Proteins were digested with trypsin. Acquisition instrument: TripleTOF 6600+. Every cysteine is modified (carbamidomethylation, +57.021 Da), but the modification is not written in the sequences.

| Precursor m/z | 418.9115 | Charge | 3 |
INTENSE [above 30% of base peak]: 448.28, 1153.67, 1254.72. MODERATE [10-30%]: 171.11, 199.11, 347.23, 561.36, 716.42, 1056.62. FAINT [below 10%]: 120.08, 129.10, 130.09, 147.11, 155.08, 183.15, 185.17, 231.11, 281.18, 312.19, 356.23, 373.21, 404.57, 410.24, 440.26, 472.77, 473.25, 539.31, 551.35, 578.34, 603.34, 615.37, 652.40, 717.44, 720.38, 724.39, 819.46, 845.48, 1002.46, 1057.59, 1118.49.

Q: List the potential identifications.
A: TPLVQLYHVGK
Estimated confidence: 99%

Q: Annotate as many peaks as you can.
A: 1254.72: parent | 1153.67: y10 | 1056.62: y9 | 199.11: b2 | 716.42: y6 | 171.11: a2 | 440.26: y4 | 312.19: b3 | 539.31: b5 | 129.10: y1-18 | 130.09: y1-17 | 652.40: b6 | 603.34: y5